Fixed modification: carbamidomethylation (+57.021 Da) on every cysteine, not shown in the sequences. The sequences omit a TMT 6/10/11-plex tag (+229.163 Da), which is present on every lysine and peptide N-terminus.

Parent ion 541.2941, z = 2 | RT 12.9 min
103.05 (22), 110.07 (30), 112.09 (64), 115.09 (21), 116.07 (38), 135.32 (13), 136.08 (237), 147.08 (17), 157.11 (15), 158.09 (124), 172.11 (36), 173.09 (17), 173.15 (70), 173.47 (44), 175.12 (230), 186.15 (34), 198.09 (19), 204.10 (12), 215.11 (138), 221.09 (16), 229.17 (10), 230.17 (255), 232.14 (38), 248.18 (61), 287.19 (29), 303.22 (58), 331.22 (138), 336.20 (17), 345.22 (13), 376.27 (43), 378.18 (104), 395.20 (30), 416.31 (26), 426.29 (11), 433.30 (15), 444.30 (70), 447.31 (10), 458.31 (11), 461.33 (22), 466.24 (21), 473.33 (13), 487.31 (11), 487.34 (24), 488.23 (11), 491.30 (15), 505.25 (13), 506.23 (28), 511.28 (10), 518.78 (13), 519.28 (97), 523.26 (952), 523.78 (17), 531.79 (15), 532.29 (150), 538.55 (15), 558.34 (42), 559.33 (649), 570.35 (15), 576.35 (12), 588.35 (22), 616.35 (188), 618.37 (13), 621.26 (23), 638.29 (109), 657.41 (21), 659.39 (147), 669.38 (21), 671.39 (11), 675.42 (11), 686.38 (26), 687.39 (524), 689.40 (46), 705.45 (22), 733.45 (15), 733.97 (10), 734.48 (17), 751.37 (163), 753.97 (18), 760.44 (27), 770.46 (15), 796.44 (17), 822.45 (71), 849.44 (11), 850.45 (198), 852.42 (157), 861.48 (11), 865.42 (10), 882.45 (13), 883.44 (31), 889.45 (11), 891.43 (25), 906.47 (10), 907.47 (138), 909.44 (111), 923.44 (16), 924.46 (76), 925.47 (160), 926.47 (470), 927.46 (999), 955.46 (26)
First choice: TLDGAYGR [high, 99%]
Theoretical neutral mass: 1080.5767 Da | Mass error: -2.8 ppm | Matched intensity: 60% | From protein: alpha-glucosidase (CTHT_0031850, G0S4V9) | Organism: Chaetomium thermophilum
Fragment annotation: 175.12 -> y(1); 232.14 -> y(2); 395.20 -> y(3); 466.24 -> y(4); 523.26 -> y(5); 638.29 -> y(6); 751.37 -> y(7); 331.22 -> b(1); 444.30 -> b(2); 559.33 -> b(3); 616.35 -> b(4); 687.39 -> b(5); 850.45 -> b(6); 907.47 -> b(7); 157.11 -> y(1)-H2O; 158.09 -> y(1)-NH3; 215.11 -> y(2)-NH3; 378.18 -> y(3)-NH3; 506.23 -> y(5)-NH3; 621.26 -> y(6)-NH3; 426.29 -> b(2)-H2O; 669.38 -> b(5)-H2O; 303.22 -> a(1); 416.31 -> a(2); 588.35 -> a(4); 659.39 -> a(5); 822.45 -> a(6); 532.29 -> precursor-H2O^2+; 221.09 -> YG internal; 112.09 -> imm. R-NH3; 136.08 -> imm. Y; 230.17 -> tag ion

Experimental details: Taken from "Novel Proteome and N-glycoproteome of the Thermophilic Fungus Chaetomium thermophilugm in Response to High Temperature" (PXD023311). Species sampled: Thermochaetoides thermophila. The sample: strain: CGMCC 3.17990; material: mycelium; medium: CCM medium; time: 3 days growth; temperature: 30, 50 and 55 °C mixed in one TMT set; fraction: 1. Proteins were digested with trypsin. Recorded with HCD fragmentation (instrument: Q Exactive Plus).